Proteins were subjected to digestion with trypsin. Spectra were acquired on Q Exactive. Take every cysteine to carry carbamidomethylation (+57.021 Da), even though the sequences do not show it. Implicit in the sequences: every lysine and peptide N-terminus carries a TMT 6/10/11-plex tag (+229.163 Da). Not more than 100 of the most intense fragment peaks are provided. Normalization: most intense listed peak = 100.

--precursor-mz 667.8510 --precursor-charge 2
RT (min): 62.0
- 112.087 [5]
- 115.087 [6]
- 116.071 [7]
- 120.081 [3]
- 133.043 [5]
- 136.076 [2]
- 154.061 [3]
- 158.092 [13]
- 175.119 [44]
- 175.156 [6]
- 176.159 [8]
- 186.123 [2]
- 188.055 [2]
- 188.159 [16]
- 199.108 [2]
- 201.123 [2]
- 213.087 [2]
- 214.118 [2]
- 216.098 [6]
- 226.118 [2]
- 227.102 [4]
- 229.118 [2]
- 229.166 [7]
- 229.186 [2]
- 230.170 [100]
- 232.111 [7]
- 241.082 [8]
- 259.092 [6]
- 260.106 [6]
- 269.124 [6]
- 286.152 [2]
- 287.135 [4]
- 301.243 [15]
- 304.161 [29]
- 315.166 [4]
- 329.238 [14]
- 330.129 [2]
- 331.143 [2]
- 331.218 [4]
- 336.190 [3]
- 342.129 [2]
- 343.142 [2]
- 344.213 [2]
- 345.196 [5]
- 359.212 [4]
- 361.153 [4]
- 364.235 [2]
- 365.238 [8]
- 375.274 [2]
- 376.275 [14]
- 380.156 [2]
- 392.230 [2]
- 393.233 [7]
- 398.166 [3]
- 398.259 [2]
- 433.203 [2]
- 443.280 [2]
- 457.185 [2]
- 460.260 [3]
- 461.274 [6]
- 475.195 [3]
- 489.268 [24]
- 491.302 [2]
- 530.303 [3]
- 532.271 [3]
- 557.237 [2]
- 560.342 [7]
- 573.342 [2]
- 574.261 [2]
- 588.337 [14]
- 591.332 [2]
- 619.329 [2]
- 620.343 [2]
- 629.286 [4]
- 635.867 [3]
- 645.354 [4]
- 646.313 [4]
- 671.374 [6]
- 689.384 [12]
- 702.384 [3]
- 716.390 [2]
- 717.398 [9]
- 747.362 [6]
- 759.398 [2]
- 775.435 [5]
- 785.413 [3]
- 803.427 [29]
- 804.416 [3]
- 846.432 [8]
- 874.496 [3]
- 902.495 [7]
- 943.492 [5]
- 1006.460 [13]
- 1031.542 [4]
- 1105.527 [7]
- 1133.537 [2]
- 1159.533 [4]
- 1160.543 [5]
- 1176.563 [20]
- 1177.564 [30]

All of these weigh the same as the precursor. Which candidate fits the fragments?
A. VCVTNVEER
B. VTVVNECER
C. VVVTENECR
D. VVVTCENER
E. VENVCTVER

Candidate A.

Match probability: 99%
Assigned peaks: {"tag ion": 230.170, "y1": 175.119, "y2": 304.161, "b5": 803.427, "b2": 489.268, "a1": 301.243, "b3": 588.337, "b1": 329.238, "y8": 1006.460, "y1-NH3": 158.092, "b4": 689.384, "y7": 846.432, "a3": 560.342, "b6": 902.495, "b4-H2O": 671.374, "y6": 747.362, "a2": 461.274, "imm R-NH3": 112.087, "a5": 775.435, "imm C(cam)": 133.043, "b7": 1031.542, "internal VTN": 315.166, "y5-NH3": 629.286, "y2-NH3": 287.135, "internal CVT": 361.153, "y5": 646.313, "y4": 532.271, "a6": 874.496, "internal CVTN": 475.195, "b5-H2O": 785.413, "internal CVT-H2O": 343.142, "y2-H2O": 286.152, "y3": 433.203}